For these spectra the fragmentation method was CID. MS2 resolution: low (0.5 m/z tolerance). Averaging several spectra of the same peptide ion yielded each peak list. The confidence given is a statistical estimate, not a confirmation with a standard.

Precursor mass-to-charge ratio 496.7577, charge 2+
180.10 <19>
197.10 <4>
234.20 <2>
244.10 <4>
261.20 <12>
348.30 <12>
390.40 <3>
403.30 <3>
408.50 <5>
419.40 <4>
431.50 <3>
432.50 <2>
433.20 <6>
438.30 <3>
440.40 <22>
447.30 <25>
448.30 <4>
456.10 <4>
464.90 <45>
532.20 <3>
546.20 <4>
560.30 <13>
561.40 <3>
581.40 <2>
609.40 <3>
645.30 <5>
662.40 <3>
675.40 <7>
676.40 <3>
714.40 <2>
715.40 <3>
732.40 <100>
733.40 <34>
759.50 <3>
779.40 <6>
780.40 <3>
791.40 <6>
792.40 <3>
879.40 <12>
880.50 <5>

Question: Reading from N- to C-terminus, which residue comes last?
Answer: Lysine (K)

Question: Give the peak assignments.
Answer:
* 234.20 = y(2)
* 348.30 = y(3)
* 447.30 = y(4)
* 560.30 = y(5)
* 675.40 = y(6)
* 732.40 = y(7)
* 879.40 = y(8)
* 440.40 = y(8)(2+)
* 261.20 = b(2)
* 433.20 = b(4)
* 546.20 = b(5)
* 645.30 = b(6)
* 759.50 = b(7)
* 714.40 = y(7)-H2O
* 715.40 = y(7)-NH3
* 448.30 = y(4) M+1
* 561.40 = y(5) M+1
* 676.40 = y(6) M+1
* 733.40 = y(7) M+1
* 880.50 = y(8) M+1

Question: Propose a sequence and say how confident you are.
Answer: LM(+15.99)GDLVNSK
Confidence in the match: 0.99

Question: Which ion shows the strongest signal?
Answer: m/z 732.40 is assigned as y(7), that is, the last 7 residues (GDLVNSK), charge 1+.